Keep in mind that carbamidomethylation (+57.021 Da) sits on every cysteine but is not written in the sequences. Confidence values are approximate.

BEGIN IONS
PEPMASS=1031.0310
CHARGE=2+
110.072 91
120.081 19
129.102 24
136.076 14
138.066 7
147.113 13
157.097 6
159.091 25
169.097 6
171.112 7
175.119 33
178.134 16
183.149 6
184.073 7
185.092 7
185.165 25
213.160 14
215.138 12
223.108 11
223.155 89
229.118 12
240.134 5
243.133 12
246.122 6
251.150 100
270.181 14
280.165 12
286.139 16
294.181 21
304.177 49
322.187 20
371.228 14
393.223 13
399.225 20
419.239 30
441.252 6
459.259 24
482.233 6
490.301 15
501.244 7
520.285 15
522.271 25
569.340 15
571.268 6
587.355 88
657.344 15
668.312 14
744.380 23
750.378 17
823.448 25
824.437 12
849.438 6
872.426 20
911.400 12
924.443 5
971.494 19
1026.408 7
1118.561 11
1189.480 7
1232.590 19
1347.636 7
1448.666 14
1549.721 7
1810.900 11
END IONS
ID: LGVELTTDNFVQSHTPFR (very likely, 90%)
PTMs: none | Calculated monoisotopic mass: 2060.0327 Da | Precursor error: +7.1 ppm | Backbone bonds with an ion: 15 of 17 | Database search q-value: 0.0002 | From protein: HAD superfamily hydrolase (NCU03173, Q7SEV9) | Protein positions: 142-159 | Precursor neutral mass: 2060.047 Da | Order not shown by the fragments: L1-G2, D8-N9
Ions assigned: 110.072: imm(H), 120.081: imm(F), 171.112: b_2, 175.119: y_1, 270.181: b_3, 286.139: GVE internal, 304.177: y_2-H2O, 322.187: y_2, 371.228: a_4, 399.225: b_4, 419.239: y_3, 520.285: y_4, 657.344: y_5, 744.380: y_6, 872.426: y_7, 971.494: y_8, 1118.561: y_9, 1347.636: y_11, 1448.666: y_12, 1549.721: y_13

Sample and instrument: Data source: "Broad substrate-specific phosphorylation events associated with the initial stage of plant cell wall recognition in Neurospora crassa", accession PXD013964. The sample was prepared from Neurospora crassa. Sample conditions: strain: FGSC 2489; genotype: wild type; medium: Vogel's salts, pre-grown on 2% sucrose; treatment: glucomannodextrins; dose: 2 mM; time: 2 minute. The digesting enzyme was trypsin. Acquisition instrument: Q Exactive.